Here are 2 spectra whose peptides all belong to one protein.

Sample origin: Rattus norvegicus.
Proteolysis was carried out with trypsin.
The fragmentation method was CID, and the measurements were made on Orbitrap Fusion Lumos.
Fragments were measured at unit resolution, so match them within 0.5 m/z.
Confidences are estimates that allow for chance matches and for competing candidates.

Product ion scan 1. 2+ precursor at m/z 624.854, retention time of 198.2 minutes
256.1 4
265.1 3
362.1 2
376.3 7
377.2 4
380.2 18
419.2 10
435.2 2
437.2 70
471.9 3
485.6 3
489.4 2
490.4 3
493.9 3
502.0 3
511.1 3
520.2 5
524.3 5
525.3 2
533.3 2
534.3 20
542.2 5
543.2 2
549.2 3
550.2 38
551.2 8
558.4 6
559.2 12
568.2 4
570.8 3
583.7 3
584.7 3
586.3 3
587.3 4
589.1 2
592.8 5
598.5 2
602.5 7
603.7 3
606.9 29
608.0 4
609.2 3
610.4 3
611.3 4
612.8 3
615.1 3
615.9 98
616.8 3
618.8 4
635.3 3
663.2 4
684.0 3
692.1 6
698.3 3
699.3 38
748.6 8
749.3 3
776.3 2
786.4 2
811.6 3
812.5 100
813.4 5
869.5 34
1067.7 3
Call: (+229.16)-DQLLLGPTY, probability 0.99
Annotation:
265.1,y2-H2O
362.1,y3-H2O
380.2,y3
419.2,y4-H2O
437.2,y4
550.2,y5
551.2,y5 isotope
558.4,a3
568.2,b3-H2O
586.3,b3
615.9,prec-H2O^2+
699.3,b4
812.5,b5
813.4,b5 isotope
869.5,b6
1067.7,b8

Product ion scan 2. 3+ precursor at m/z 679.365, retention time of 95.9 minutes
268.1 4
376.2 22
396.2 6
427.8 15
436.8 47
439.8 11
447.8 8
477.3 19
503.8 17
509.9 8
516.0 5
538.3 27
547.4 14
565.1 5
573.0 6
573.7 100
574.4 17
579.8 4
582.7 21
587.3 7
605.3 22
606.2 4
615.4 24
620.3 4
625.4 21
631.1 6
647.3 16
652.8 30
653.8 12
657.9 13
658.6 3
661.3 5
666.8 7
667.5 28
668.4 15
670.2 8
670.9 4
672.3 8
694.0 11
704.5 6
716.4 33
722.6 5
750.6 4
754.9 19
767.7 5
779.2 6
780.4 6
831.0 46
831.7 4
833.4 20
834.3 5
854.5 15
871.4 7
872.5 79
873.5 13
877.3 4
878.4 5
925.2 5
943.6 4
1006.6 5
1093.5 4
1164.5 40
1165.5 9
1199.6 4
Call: (+229.16)-SC(+57.02)SSQVQSAPAVQTK(+229.16), probability 0.99
Annotation:
376.2,y1
436.8,y6^2+
439.8,b6^2+
477.3,y2
503.8,b7^2+
516.0,y8^2+
538.3,b8-H2O^2+
547.4,b8^2+
573.7,b9-H2O^2+
579.8,y9^2+
582.7,b9^2+
587.3,y3-H2O
605.3,y3
606.2,y3 isotope
620.3,y10-H2O^2+
657.9,b11-H2O^2+
666.8,b11^2+
704.5,y4
716.4,b12^2+
779.2,b5
831.0,b14^2+
854.5,y6-H2O
872.5,y6
873.5,y6 isotope
878.4,b6
943.6,y7
1006.6,b7
1093.5,b8
1164.5,b9
1165.5,b9 isotope

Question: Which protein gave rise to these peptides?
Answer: Trifunctional enzyme subunit beta, mitochondrial (Hadhb, Q60587).

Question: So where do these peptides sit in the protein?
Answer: SCSSQVQSAPAVQTK (28-42), DQLLLGPTY (350-358).

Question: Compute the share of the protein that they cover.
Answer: 5% (24 of 475 residues).